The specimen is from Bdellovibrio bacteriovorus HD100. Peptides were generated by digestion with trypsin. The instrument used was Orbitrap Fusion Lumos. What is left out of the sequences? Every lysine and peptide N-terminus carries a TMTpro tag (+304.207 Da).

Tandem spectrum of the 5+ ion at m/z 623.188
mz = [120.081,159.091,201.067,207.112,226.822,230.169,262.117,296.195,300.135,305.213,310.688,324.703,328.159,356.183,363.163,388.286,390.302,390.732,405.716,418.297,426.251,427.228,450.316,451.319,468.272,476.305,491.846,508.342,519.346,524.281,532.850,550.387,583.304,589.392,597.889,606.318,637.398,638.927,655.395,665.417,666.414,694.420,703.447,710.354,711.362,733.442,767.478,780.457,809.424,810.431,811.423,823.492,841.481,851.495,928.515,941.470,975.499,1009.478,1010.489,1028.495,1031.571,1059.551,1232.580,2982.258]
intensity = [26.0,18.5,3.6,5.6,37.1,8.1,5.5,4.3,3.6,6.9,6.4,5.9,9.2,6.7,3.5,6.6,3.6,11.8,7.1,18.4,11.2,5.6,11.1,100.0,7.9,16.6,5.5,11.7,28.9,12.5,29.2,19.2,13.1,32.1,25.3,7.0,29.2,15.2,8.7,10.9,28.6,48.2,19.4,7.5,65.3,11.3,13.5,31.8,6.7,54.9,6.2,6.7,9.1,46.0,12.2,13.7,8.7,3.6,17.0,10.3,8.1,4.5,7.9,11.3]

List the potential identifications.
VKDIIVEQLGVDPDKVK
ID confidence: 99%
Also possible: none found

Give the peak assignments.
451.319  y1+
589.392  b5++
532.850  b4++
597.889  y5++
703.447  b7++
550.387  y2+
476.305  b3++
638.927  b6++
767.478  b8++
733.442  y8++
655.395  y6++
305.213  whole tag
491.846  y3++

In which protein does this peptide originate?
Acyl carrier protein (acpP, Q6MLJ8), residues 7 to 23.

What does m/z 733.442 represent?
m/z 733.442 is assigned as y8++, that is, the last 8 residues (GVDPDKVK), charge 2+.